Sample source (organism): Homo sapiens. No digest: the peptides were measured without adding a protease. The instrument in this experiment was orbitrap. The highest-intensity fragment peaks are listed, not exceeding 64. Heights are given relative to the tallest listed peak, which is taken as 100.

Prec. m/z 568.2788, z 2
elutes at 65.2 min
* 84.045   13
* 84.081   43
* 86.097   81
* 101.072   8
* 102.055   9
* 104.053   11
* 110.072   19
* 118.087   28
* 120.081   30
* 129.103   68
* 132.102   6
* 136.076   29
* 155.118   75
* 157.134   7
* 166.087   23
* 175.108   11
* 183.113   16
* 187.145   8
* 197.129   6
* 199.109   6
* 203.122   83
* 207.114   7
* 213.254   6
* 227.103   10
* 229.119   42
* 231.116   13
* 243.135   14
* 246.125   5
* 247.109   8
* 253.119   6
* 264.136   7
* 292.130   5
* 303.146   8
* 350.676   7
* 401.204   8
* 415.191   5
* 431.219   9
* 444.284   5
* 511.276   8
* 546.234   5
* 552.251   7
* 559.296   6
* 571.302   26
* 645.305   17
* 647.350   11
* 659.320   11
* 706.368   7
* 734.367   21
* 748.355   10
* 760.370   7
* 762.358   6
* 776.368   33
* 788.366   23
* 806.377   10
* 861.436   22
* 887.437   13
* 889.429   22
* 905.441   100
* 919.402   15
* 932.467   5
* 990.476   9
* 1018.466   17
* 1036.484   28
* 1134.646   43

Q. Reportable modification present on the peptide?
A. Modifications to report: none.

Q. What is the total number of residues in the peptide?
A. 9 amino acid residues.

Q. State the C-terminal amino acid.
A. It is valine (V).

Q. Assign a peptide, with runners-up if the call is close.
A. {"VMEERMIEV": "99%"}

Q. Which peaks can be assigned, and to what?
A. {"y7": 905.441, "a2": 203.122, "imm(L/I)": 86.097, "y2-H2O": 229.119, "y1": 118.087, "y8": 1036.484, "b7": 889.429, "a7": 861.436, "b5": 645.305, "b8": 1018.466, "y7-H2O": 887.437, "imm(E-H2O)": 84.045, "b2": 231.116, "imm(M)": 104.053, "y5": 647.350, "imm(E)": 102.055, "a8": 990.476, "internal EER": 415.191, "internal MEER": 546.234}

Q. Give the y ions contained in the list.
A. y1, y5, y7 and y8.

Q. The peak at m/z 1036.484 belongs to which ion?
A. For m/z 1036.484, the assignment is y8: the last 8 residues (MEERMIEV), charge 1+.